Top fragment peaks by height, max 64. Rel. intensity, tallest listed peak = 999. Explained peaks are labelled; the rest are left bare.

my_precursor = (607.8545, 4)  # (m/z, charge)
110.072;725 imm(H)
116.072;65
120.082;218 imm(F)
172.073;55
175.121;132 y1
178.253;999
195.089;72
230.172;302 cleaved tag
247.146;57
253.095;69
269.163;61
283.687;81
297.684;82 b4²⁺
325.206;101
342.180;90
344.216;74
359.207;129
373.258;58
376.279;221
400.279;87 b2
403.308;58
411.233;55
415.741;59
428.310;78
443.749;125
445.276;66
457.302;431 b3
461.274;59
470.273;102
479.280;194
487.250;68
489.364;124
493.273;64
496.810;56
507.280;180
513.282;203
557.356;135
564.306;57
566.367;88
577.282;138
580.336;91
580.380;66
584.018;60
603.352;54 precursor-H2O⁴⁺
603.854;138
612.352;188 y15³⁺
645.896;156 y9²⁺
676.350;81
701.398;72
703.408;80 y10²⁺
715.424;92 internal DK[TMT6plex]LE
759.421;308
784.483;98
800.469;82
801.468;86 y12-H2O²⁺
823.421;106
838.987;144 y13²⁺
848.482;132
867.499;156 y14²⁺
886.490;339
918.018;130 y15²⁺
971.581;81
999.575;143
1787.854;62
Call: [TMT6plex]-GLGHTGGTIDK[TMT6plex]LEAIQGFR (highly likely)
PTMs: a TMT 6/10/11-plex tag on the N-terminus and a TMT 6/10/11-plex tag on K11 | Calculated monoisotopic mass: 2427.3640 Da | Cleavages seen: 8 of 18 | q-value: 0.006 | From protein: Pyrimidine-nucleoside phosphorylase (Dhaf_3447, B8FPN3) | Residues: 113-131 | Taxon: Desulfitobacterium hafniense | Neutral mass: 2427.389 Da

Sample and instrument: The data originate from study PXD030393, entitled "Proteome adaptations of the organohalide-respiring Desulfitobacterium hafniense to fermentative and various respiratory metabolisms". The material is from Desulfitobacterium hafniense DCB-2. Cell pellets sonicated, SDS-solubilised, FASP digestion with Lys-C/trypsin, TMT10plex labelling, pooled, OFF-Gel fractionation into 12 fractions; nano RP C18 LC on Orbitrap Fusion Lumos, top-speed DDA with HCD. Sample conditions: strain: DCB-2; material: cells; extract: OFF-Gel peptide fraction; fraction: 09. The digesting enzyme was trypsin. Instrument = Orbitrap Fusion Lumos; fragmentation = HCD.